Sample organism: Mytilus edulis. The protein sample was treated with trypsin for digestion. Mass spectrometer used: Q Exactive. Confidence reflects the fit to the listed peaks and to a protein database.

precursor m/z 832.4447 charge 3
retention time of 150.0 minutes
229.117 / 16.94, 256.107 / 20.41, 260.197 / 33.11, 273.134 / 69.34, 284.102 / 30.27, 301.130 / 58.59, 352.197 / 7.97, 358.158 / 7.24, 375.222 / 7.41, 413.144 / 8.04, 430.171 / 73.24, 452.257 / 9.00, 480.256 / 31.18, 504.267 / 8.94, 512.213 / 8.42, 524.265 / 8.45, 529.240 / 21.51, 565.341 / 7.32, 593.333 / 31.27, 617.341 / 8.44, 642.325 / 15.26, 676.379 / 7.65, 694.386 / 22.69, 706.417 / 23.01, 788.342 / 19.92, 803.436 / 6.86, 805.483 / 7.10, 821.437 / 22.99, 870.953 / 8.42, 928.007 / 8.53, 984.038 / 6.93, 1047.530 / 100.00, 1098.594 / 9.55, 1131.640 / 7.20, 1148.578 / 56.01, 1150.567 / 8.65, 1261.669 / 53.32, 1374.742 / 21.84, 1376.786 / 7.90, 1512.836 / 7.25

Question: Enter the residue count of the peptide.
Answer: Residue count: 22.

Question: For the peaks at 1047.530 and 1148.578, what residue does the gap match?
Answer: The distance between the peaks is 101.048, which fits the residue mass of threonine (T), 101.048.

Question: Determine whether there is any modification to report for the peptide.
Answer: The answer is no.

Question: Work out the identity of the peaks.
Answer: 260.197 (y2); 375.222 (y3); 504.267 (y4); 617.341 (y5); 821.437 (y7); 1047.530 (y9); 524.265 (y9++); 1148.578 (y10); 1261.669 (y11); 1374.742 (y12); 870.953 (y16++); 984.038 (y18++); 301.130 (b2); 430.171 (b3); 529.240 (b4); 642.325 (b5); 803.436 (y7-H2O); 284.102 (b2-NH3); 413.144 (b3-NH3); 512.213 (b4-NH3); 273.134 (a2); 229.117 (int. EV); 352.197 (int. THL); 358.158 (int. LED)

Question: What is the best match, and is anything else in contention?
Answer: NWEVLIGATHLLTPEGFLEDLK (99%)